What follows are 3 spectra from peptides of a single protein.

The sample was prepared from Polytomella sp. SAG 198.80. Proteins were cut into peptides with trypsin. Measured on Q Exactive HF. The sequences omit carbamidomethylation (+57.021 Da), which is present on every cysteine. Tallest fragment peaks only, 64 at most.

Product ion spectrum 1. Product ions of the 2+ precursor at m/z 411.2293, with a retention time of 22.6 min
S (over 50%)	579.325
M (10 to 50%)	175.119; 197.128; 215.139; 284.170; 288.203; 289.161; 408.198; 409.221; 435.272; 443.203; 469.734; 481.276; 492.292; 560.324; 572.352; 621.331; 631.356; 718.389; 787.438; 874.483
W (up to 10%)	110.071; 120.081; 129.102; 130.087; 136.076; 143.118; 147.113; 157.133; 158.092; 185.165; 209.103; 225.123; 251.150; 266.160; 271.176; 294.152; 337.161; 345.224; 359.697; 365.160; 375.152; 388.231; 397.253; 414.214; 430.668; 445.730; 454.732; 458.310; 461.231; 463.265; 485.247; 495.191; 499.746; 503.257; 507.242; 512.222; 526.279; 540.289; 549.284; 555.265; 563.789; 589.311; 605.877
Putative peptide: ELSGFIR
Probability: 98%
Assignments:
Imm-F 120.081
y1-17 158.092
y1 175.119
a2 215.139
b2-18 225.123
y2-17 271.176
y2 288.203
y3 435.272
y4 492.292
y5 579.325

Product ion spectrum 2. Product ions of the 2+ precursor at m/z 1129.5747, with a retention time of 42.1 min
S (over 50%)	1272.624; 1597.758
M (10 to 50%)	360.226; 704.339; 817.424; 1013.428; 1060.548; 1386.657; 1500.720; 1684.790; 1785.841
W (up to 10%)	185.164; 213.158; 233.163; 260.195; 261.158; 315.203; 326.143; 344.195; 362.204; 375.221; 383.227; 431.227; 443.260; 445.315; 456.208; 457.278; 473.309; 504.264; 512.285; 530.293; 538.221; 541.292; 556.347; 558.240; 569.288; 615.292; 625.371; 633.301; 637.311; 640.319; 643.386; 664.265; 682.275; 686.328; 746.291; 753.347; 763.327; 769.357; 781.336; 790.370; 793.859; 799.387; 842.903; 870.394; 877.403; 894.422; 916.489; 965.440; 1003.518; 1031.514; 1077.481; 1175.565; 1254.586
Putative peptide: IVFLTSPNNPDGSVIAEEDLK
Probability: 99%
Assignments:
a2 185.164
b2 213.158
int FL-28 233.163
y2 260.195
int FL 261.158
int PNN 326.143
int FLT-18 344.195
b3 360.226
int FLT 362.204
y3 375.221
a4 445.315
int PDGSV 456.208
b4 473.309
y4 504.264
int PNNPD 538.221
b5-18 556.347
int PDGSVI 569.288
y5-18 615.292
y5 633.301
y6-18 686.328
y6 704.339
y15-18^2+ 790.370
y15^2+ 799.387
y7 817.424
y16^2+ 842.903
y8 916.489
y9 1003.518
y10 1060.548
y11 1175.565
y12 1272.624
y13 1386.657
y14 1500.720
y15 1597.758
y16 1684.790
y17 1785.841

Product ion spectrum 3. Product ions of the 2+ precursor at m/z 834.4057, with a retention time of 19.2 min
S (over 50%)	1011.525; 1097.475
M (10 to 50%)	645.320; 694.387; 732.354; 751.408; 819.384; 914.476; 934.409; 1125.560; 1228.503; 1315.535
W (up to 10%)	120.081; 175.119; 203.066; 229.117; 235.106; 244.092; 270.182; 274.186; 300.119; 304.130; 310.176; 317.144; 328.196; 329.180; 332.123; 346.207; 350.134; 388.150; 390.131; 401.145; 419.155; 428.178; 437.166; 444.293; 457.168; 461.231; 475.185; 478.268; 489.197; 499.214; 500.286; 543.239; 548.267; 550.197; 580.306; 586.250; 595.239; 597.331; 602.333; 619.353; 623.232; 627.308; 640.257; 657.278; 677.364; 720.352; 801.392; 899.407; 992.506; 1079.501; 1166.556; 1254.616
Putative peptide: LDANENPYGPPPEVR
Probability: 99%
Assignments:
y1 175.119
b2 229.117
int NE 244.092
y2 274.186
y4 500.286
b5 543.239
y5-17 580.306
y5 597.331
b6-17 640.257
b6 657.278
y6-17 677.364
y6 694.387
y13^2+ 720.352
y7 751.408
b8-18 899.407
y8 914.476
y9 1011.525
y10 1125.560
y11 1254.616
Apparently also in the isolation window: DSFSMYDSSPSDQAK (2+), giving b2 203.066, y3 346.207, b3 350.134, b4 437.166, y4 461.231, y5 548.267, y6 645.320, y7 732.354, y8 819.384, y9 934.409, y10 1097.475

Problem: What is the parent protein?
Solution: histidinol-phosphate transaminase (PPAR00522_LOCUS14040, A0A7S0V7D7, Polytomella parva).

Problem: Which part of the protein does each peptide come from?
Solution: LDANENPYGPPPEVR (84-98), IVFLTSPNNPDGSVIAEEDLK (205-225), ELSGFIR (382-388).

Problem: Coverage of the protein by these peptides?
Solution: Coverage by residue: 43 of 413 (10%).